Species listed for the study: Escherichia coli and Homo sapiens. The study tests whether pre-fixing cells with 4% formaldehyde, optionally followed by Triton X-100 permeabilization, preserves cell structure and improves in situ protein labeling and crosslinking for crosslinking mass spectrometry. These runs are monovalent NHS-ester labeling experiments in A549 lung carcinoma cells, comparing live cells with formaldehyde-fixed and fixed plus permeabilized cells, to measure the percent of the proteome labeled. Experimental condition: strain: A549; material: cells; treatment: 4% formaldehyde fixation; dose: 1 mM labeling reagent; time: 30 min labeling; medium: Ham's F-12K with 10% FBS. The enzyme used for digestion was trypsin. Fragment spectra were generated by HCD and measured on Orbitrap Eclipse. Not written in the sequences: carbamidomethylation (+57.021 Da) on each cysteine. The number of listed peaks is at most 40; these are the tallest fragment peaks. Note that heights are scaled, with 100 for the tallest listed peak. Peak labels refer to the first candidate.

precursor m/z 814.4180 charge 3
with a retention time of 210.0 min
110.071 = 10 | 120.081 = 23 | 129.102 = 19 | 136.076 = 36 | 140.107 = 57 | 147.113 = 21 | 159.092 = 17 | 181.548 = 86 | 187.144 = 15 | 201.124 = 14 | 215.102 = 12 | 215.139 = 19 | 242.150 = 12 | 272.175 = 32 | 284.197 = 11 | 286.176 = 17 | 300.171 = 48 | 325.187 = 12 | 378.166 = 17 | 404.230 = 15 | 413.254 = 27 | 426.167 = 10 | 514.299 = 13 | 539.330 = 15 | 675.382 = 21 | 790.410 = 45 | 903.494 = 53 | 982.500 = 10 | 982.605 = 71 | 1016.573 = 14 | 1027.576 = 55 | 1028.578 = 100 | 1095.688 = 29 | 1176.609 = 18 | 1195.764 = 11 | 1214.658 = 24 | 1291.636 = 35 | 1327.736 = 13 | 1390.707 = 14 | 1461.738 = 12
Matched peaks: 147.113 = y1 +K | 404.230 = y3 +WA | 675.382 = y5 +SK(prop) | 790.410 = y6 +D | 903.494 = y7 +L | 1016.573 = y8 +L | 1176.609 = y9 +C | 1291.636 = y10 +D | 1390.707 = y11 +V | 1461.738 = y12 +A | 215.102 = b2 +VD | 378.166 = b3 +Y | 129.102 = y1-H2O | 201.124 = y2-NH3 | 426.167 = int(DYF) | 120.081 = imm(F) | 136.076 = imm(Y) | 159.092 = imm(W)
ID: VDYFIASK(prop)AVDCLLDSK(prop)WAK (prob. 85%)
Modifications: propionylation on K8 and propionylation on K17
Theoretical neutral mass: 2440.2348 Da
Cleavages seen: 12 of 19
Neutral mass: 2440.232 Da